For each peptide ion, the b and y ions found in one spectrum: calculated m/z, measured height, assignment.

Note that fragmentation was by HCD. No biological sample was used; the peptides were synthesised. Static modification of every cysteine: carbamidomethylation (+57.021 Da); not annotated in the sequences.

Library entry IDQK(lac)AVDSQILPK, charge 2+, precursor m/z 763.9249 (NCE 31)
147.113 31 y1
229.118 23 b2
244.166 100 y2
357.177 37 b3
357.250 21 y3
465.232 2 b8++
470.334 5 y4
557.293 19 b4
585.804 1 b10++
585.840 3 y10++
598.392 5 y5
628.330 7 b5
649.869 2 y11++
685.424 14 y6
727.398 12 b6
800.451 18 y7
842.425 5 b7
899.520 22 y8
970.557 42 y9
1170.600 2 b10
1170.673 17 y10
1283.684 1 b11
1298.731 1 y11
1413.758 8 y12

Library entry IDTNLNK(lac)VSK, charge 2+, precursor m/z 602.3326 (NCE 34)
147.113 36 y1
229.118 86 b2
234.145 62 y2
330.166 10 b3
333.213 32 y3
444.209 15 b4
488.277 4 y8++
533.329 41 y4
557.293 3 b5
647.372 100 y5
671.336 4 b6
760.456 79 y6
874.499 55 y7
975.547 93 y8
1090.574 98 y9

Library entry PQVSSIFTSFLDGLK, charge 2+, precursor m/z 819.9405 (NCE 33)
147.113 12 y1
226.119 100 b2
317.218 19 y3
325.187 28 b3
412.219 8 b4
432.245 14 y4
499.251 4 b5
545.329 9 y5
612.335 4 b6
692.398 9 y6
779.430 10 y7
880.477 12 y8
1027.546 24 y9
1140.630 9 y10
1227.662 11 y11
1314.694 34 y12
1413.762 22 y13

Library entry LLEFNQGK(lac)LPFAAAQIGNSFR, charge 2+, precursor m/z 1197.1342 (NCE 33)
175.119 3 y1
227.175 8 b2
322.187 2 y2
356.218 6 b3
409.219 3 y3
503.286 1 b4
523.262 1 y4
580.284 15 y5
617.329 2 b5
639.833 1 y12++
693.368 6 y6
696.375 1 y13++
745.388 2 b6
802.409 2 b7
821.426 6 y7
892.464 10 y8
963.501 11 y9
1002.525 2 b8
1034.538 9 y10
1036.544 1 b19++
1115.609 1 b9
1181.606 4 y11
1278.659 100 y12
1391.743 25 y13
1591.859 5 y14
1648.881 15 y15
1776.939 3 y16
1890.982 2 y17

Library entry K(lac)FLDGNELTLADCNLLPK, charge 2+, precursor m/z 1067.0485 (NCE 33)
147.113 21 y1
244.166 100 y2
348.192 72 b2
357.250 19 y3
461.276 56 b3
470.334 7 y4
572.805 3 y10++
576.303 20 b4
584.377 6 y5
633.324 4 b5
747.367 6 b6
876.410 14 b7
888.927 6 b15++
989.494 7 b8
1090.542 5 b9
1557.794 7 y14

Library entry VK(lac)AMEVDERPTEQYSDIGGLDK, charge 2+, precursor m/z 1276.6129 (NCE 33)
147.113 24 y1
262.140 55 y2
300.192 68 b2
371.229 75 b3
375.224 19 y3
432.245 44 y4
489.267 100 y5
502.269 16 b4
602.351 99 y6
631.312 17 b5
717.378 22 y7
730.380 7 b6
789.892 4 y14++
793.380 6 b13++
804.410 28 y8
845.407 8 b7
854.413 29 y15++
961.461 11 y17++
967.473 17 y9
1025.982 6 y18++
1091.502 11 y19++
1095.532 7 y10
1127.021 32 y20++
1130.551 43 b9
1224.574 5 y11
1227.079 19 y21++
1328.651 5 b11
1422.675 27 y13
1457.694 19 b12
1578.776 12 y14
1585.753 17 b13
1707.818 35 y15
1748.816 14 b14
1822.845 12 y16
1835.848 5 b15
1921.914 5 y17
1950.875 56 b16